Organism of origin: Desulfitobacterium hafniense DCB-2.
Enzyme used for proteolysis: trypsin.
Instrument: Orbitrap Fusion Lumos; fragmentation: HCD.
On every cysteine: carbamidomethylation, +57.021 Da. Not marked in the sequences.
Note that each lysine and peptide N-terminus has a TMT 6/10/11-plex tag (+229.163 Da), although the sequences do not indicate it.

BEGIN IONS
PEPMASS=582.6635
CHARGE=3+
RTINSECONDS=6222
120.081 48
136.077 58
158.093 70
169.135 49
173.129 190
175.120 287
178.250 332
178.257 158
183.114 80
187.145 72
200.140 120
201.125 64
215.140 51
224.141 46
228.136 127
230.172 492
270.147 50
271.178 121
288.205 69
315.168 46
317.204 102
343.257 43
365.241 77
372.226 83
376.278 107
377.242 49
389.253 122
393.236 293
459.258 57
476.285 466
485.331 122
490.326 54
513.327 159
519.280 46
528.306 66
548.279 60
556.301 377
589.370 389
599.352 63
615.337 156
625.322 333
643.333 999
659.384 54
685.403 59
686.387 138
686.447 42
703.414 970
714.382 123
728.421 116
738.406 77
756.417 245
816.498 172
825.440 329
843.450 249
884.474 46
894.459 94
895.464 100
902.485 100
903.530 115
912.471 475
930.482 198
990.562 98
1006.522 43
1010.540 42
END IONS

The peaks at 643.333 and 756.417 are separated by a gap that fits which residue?
Between the peaks lies a gap of 113.084, matching leucine or isoleucine (L/I), for which the residue mass is 113.084.

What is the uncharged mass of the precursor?
That works out to 1744.969 Da: (m/z − 1.00728) × 3.

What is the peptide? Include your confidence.
YYSLSSINLSTLR (firm)

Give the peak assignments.
* 136.08 = immonium Y
* 158.09 = y1-NH3
* 173.13 = internal-SL-CO
* 175.12 = y1
* 183.11 = internal-SL-H2O
* 187.15 = internal-TL-CO
* 200.14 = internal-IN-CO
* 201.13 = internal-SL
* 215.14 = internal-TL
* 228.14 = internal-IN
* 230.17 = cleaved tag
* 271.18 = y2-NH3
* 288.21 = y2
* 315.17 = internal-SIN
* 365.24 = a1
* 372.23 = y3-NH3
* 389.25 = y3
* 393.24 = b1
* 459.26 = y4-NH3
* 476.29 = y4
* 528.31 = a2
* 556.30 = b2
* 589.37 = y5
* 615.34 = a3
* 625.32 = b3-H2O
* 643.33 = b3
* 685.40 = y6-H2O
* 686.39 = y6-NH3
* 703.41 = y6
* 728.42 = a4
* 738.41 = b4-H2O
* 756.42 = b4
* 816.50 = y7
* 825.44 = b5-H2O
* 843.45 = b5
* 902.49 = a6
* 903.53 = y8
* 912.47 = b6-H2O
* 930.48 = b6
* 990.56 = y9

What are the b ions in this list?
b1, b2, b3, b4, b5 and b6.

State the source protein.
Glycosyl transferase group 1 (Dhaf_4499, B8FWK2), residues 295 to 307.